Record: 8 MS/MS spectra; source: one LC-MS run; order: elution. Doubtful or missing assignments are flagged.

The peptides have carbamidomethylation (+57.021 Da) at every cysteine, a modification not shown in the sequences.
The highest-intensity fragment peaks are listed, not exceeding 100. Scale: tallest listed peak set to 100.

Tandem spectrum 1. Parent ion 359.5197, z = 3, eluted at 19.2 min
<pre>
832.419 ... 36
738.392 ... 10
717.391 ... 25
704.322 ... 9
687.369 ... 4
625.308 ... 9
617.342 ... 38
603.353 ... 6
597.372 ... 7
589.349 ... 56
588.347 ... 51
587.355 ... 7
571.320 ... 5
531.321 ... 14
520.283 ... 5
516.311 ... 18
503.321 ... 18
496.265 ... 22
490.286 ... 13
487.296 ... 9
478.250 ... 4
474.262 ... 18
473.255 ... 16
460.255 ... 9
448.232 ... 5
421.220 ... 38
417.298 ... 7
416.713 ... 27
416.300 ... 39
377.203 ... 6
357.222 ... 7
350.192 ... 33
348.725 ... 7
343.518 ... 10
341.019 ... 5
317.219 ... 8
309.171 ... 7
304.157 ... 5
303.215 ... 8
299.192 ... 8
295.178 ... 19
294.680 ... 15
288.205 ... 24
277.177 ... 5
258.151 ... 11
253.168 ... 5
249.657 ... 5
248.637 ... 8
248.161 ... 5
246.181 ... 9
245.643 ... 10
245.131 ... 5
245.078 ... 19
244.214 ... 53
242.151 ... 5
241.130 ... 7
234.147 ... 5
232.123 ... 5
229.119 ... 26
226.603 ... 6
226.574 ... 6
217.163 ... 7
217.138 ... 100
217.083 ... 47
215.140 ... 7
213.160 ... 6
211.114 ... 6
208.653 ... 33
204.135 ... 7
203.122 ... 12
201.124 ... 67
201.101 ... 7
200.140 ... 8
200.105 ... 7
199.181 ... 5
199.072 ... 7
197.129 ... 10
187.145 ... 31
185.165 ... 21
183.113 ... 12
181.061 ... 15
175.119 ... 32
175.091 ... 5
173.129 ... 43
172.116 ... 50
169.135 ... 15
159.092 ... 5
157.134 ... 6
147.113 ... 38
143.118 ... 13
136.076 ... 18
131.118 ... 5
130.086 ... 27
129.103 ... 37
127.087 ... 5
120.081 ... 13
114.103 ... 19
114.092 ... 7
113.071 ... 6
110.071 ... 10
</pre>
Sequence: MIDEGDLRK
Confidence in the match: 99%
Labelled peaks: 147.11 [y(1)], 303.22 [y(2)], 416.30 [y(3)], 208.65 [y(3)(2+)], 531.32 [y(4)], 588.35 [y(5)], 294.68 [y(5)(2+)], 717.39 [y(6)], 832.42 [y(7)], 416.71 [y(7)(2+)], 473.26 [y(8)(2+)], 245.13 [b(2)], 129.10 [y(1)-H2O], 130.09 [y(1)-NH3], 200.14 [y(3)-NH3(2+)], 571.32 [y(5)-NH3], 350.19 [y(6)-H2O(2+)], 217.14 [a(2)]

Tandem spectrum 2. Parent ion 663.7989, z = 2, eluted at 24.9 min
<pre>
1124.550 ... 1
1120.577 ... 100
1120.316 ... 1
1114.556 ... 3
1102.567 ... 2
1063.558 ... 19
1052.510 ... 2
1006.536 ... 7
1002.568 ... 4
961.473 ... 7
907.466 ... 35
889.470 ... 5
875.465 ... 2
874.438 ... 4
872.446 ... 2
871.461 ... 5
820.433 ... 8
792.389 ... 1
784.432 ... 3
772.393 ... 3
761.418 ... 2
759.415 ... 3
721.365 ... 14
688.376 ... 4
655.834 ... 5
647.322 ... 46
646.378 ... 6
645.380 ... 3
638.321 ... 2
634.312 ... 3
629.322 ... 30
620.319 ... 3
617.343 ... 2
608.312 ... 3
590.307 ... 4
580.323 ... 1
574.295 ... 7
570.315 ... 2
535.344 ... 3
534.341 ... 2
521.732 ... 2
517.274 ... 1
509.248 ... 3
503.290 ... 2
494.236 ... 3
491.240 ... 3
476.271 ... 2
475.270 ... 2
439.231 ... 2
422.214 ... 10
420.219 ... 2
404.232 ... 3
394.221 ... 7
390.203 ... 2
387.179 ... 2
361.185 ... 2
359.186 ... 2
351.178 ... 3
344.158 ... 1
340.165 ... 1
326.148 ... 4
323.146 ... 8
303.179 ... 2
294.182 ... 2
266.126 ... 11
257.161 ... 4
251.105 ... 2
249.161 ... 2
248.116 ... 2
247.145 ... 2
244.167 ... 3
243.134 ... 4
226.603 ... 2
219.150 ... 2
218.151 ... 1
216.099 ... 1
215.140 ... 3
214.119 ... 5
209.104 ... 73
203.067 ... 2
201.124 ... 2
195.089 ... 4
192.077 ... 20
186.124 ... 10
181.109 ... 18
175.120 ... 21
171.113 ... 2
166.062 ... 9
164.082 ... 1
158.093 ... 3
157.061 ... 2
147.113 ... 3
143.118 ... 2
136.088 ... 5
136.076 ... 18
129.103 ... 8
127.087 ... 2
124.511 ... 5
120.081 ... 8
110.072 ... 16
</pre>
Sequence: SDYSDAANSIGAR
Confidence in the match: 90%
Labelled peaks: 175.12 [y(1)], 303.18 [y(3)], 617.34 [y(6)], 688.38 [y(7)], 759.42 [y(8)], 874.44 [y(9)], 961.47 [y(10)], 203.07 [b(2)], 158.09 [y(1)-NH3], 136.08 [imm(Y)]

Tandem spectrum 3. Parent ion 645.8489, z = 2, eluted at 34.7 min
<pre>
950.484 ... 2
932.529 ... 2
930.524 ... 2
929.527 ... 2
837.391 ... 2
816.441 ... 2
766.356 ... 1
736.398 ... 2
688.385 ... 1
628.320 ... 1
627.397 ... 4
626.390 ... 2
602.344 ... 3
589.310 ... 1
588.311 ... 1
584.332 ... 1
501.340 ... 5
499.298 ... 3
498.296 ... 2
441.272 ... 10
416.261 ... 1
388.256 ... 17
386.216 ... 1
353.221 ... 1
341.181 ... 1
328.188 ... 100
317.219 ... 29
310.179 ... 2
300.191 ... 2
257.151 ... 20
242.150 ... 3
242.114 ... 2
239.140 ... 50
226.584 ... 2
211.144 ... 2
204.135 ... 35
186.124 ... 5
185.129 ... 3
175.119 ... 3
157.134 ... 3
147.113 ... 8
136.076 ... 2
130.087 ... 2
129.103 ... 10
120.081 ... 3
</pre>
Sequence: ALGVLASASSVCR
Confidence in the match: 90%
Labelled peaks: 175.12 [y(1)], 766.36 [y(7)], 837.39 [y(8)], 950.48 [y(9)], 185.13 [b(2)], 242.15 [b(3)], 157.13 [a(2)]

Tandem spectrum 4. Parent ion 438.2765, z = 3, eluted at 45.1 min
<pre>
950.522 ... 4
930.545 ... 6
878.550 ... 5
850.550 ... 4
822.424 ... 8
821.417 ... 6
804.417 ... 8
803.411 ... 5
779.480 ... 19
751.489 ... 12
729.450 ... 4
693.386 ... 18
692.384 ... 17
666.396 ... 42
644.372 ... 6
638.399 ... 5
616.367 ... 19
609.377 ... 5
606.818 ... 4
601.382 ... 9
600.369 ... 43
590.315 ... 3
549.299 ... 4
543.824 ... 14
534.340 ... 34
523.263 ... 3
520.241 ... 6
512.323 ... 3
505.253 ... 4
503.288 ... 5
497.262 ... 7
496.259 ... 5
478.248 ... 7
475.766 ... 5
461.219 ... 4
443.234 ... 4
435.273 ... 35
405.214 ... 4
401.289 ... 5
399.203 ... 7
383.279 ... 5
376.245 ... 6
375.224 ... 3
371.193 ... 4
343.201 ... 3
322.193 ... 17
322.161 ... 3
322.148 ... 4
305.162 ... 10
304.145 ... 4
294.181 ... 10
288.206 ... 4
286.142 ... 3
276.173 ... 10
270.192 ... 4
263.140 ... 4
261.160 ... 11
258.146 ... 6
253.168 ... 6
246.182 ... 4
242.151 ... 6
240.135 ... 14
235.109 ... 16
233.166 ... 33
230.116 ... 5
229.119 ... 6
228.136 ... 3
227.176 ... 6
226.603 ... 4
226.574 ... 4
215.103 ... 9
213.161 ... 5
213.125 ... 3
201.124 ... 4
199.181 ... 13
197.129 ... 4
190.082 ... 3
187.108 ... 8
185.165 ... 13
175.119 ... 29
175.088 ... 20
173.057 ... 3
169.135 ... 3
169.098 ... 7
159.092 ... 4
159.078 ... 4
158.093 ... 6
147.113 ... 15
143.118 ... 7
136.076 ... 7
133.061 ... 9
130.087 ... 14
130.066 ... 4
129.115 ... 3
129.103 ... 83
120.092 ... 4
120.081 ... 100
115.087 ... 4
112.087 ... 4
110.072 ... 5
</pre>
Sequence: ILRPEGIVIFR
Confidence in the match: 99%
Labelled peaks: 175.12 [y(1)], 322.19 [y(2)], 435.27 [y(3)], 534.34 [y(4)], 930.55 [y(8)], 543.82 [y(9)(2+)], 600.37 [y(10)(2+)], 227.18 [b(2)], 383.28 [b(3)], 609.38 [b(5)], 666.40 [b(6)], 779.48 [b(7)], 878.55 [b(8)], 158.09 [y(1)-NH3], 305.16 [y(2)-NH3], 199.18 [a(2)], 638.40 [a(6)], 751.49 [a(7)], 850.55 [a(8)], 112.09 [imm(R-NH3)], 120.08 [imm(F)], 129.12 [imm(R)]

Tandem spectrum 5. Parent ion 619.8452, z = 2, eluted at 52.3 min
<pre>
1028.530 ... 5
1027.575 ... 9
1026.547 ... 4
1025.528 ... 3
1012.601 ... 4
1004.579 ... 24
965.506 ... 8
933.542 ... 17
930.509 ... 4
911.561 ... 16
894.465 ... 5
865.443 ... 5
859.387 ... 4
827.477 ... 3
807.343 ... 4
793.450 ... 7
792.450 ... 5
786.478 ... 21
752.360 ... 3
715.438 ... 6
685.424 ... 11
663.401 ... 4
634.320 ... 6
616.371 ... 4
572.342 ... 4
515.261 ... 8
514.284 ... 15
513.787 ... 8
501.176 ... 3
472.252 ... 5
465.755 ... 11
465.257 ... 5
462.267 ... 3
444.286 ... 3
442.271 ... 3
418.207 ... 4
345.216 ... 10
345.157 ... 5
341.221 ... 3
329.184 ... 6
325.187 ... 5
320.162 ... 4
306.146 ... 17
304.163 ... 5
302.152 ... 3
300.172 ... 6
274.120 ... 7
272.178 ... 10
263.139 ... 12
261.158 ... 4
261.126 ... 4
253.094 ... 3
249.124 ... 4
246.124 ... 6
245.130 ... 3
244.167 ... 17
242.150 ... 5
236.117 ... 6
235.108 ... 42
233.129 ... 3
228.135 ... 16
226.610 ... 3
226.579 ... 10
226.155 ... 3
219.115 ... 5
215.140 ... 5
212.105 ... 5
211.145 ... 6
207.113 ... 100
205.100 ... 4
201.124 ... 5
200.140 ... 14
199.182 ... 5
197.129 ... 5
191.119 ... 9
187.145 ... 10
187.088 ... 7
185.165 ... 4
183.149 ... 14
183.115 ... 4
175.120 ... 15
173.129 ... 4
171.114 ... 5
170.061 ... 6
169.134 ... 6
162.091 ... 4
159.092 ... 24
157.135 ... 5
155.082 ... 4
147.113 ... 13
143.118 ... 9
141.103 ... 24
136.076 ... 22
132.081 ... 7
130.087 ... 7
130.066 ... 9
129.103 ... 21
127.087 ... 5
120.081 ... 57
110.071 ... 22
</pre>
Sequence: SFAFTLQVTPK
Confidence in the match: 99%
Labelled peaks: 147.11 [y(1)], 244.17 [y(2)], 345.22 [y(3)], 444.29 [y(4)], 572.34 [y(5)], 685.42 [y(6)], 786.48 [y(7)], 933.54 [y(8)], 1004.58 [y(9)], 235.11 [b(2)], 306.15 [b(3)], 894.47 [b(8)], 129.10 [y(1)-H2O], 130.09 [y(1)-NH3], 226.16 [y(2)-H2O], 207.11 [a(2)], 302.15 [internal AFT-H2O], 320.16 [internal AFT], 341.22 [internal LQV], 120.08 [imm(F)]
Probably co-isolated: NLTPVVLELGGK, charge 2, m/z 620.37; its peaks: 228.14 [b(2)], 261.16 [y(3)], 329.18 [b(3)], 616.37 [y(6)], 715.44 [y(7)], 911.56 [y(9)], 1012.60 [y(10)]

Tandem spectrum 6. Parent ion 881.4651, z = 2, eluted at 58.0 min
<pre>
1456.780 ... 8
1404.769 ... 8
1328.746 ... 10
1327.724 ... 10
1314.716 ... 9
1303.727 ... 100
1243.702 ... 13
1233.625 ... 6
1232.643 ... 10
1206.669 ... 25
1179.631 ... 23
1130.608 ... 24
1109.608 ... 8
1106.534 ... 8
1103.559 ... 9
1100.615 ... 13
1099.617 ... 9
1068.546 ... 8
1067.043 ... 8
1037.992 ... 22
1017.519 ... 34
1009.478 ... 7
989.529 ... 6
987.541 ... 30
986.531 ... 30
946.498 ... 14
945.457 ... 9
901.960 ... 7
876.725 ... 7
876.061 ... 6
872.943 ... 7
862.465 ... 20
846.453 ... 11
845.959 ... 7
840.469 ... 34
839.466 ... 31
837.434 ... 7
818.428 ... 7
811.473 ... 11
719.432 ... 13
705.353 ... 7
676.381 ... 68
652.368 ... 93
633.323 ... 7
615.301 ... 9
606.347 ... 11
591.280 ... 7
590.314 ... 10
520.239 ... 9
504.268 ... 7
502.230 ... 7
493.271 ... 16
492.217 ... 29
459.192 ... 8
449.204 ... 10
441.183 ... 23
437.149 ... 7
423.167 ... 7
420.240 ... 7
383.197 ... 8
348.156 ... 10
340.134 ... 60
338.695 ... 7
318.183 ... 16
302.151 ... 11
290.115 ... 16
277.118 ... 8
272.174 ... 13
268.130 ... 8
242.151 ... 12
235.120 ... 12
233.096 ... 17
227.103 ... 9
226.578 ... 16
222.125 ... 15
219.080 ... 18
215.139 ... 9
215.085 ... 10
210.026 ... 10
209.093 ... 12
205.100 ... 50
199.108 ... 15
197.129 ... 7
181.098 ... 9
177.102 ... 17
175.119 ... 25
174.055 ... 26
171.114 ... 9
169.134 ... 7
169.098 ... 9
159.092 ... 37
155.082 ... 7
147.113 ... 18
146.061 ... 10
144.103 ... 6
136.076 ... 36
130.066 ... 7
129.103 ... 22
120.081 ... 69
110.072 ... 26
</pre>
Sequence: EPMTPPYNILITGSTK
Confidence in the match: 99%
Labelled peaks: 147.11 [y(1)], 606.35 [y(6)], 719.43 [y(7)], 1206.67 [y(11)], 1303.73 [y(12)], 652.37 [y(12)(2+)], 1404.77 [y(13)], 227.10 [b(2)], 459.19 [b(4)], 129.10 [y(1)-H2O], 209.09 [b(2)-H2O], 340.13 [b(3)-H2O], 441.18 [b(4)-H2O], 199.11 [a(2)], 872.94 [precursor-NH3(2+)], 136.08 [imm(Y)]

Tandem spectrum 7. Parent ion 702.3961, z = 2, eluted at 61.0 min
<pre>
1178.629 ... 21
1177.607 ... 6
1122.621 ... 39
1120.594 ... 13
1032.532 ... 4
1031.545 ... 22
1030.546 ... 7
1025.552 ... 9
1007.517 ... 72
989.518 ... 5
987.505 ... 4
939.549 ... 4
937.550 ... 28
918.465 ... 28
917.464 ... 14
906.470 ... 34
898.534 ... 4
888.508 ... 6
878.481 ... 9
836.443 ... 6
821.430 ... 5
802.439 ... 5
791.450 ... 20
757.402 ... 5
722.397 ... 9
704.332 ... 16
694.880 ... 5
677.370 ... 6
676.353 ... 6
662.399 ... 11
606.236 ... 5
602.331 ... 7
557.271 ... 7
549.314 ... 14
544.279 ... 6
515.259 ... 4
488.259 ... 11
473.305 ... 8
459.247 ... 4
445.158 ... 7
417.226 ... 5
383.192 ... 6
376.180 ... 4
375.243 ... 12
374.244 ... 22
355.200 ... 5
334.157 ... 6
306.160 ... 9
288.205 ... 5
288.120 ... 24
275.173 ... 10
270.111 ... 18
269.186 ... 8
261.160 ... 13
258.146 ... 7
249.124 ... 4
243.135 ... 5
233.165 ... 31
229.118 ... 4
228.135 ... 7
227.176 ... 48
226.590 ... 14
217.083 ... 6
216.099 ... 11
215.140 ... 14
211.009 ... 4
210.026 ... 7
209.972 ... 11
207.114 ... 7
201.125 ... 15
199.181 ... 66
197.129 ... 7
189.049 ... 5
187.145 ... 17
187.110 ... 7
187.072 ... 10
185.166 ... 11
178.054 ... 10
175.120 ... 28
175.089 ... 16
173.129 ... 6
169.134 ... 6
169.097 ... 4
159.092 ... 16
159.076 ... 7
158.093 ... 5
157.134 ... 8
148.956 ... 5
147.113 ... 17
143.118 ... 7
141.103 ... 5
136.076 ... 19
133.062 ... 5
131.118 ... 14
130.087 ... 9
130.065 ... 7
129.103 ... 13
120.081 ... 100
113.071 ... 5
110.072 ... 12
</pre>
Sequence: ILFLDDDVVVQK
Confidence in the match: 99%
Labelled peaks: 147.11 [y(1)], 275.17 [y(2)], 473.31 [y(4)], 802.44 [y(7)], 917.46 [y(8)], 1177.61 [y(10)], 227.18 [b(2)], 374.24 [b(3)], 1030.55 [b(9)], 129.10 [y(1)-H2O], 130.09 [y(1)-NH3], 258.15 [y(2)-NH3], 199.18 [a(2)], 445.16 [internal DDDV], 120.08 [imm(F)]

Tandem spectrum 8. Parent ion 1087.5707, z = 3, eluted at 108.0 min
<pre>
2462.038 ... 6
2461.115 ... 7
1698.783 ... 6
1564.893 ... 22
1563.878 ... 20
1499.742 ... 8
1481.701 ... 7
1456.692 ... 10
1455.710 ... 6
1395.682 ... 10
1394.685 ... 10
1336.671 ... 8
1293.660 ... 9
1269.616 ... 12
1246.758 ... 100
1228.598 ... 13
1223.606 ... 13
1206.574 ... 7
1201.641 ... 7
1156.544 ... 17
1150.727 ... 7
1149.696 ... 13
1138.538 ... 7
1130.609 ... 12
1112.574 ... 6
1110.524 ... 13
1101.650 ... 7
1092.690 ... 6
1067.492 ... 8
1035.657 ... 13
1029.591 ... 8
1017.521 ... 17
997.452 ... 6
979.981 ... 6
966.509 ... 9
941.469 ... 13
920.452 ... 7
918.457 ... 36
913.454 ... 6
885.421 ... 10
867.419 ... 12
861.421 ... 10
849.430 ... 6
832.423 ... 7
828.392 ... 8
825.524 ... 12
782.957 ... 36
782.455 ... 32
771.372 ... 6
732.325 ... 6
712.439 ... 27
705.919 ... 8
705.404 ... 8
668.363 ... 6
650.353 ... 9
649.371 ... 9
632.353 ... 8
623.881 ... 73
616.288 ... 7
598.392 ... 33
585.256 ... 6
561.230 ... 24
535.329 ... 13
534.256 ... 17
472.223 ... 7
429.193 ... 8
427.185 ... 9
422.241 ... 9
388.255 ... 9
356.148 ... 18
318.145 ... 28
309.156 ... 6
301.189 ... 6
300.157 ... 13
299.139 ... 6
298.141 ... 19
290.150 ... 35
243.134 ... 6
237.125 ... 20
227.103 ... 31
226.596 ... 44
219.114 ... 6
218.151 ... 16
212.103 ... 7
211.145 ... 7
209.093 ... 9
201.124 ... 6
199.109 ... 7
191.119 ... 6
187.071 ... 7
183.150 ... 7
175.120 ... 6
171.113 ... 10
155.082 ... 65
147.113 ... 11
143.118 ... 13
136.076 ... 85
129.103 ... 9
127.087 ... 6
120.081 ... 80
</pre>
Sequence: EGSFFFGLEAALEGLEPGYPGGPLLNPLGLAK
Confidence in the match: 50%
Lower-ranked matches: EGSFFFGIEAALEGLEPGYPGGPLLNPLGLAK, 50%
The sequence fits with Ile and with Leu.
Labelled peaks under the best match: 147.11 [y(1)], 218.15 [y(2)], 388.26 [y(4)], 598.39 [y(6)], 712.44 [y(7)], 825.52 [y(8)], 1035.66 [y(10)], 1092.69 [y(11)], 1149.70 [y(12)], 1246.76 [y(13)], 623.88 [y(13)(2+)], 705.40 [y(14)(2+)], 1563.88 [y(16)], 782.46 [y(16)(2+)], 187.07 [b(2)], 885.42 [b(8)], 1156.54 [b(11)], 1269.62 [b(12)], 129.10 [y(1)-H2O], 201.12 [y(2)-NH3], 867.42 [b(8)-H2O], 1067.49 [b(10)-H2O], 1138.54 [b(11)-H2O], 127.09 [internal PG-CO], 143.12 [internal GL-CO], 155.08 [internal PG], 171.11 [internal GL], 183.15 [internal PL-CO], 199.11 [internal EP-CO], 209.09 [internal EP-H2O], 211.15 [internal PL], 212.10 [internal NP], 227.10 [internal EP], 243.13 [internal LE], 300.16 [internal GLE], 309.16 [internal PGGP], 318.15 [internal PGY], 422.24 [internal PGGPL], 472.22 [internal PGYPG], 535.33 [internal PLLNP], 120.08 [imm(F)], 136.08 [imm(Y)], 782.96 [y(16)(2+) isotope], 1564.89 [y(16) isotope]

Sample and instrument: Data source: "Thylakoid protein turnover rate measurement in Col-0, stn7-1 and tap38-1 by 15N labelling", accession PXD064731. Material from Arabidopsis thaliana was analysed. The study asks how state transitions affect thylakoid protein turnover in Arabidopsis. In vivo 15N labelling was used to measure turnover rates in wild type Col-0 and in stn7-1 and tap38-1 knockout mutants, which are locked in State I and State II respectively. Only two wild-type runs, at labelling time points T0 and T1, are present here. Experimental condition: strain: Col-0; genotype: wild type; treatment: 15N metabolic labelling. Proteolysis: trypsin. These are HCD spectra acquired on Orbitrap Exploris 240.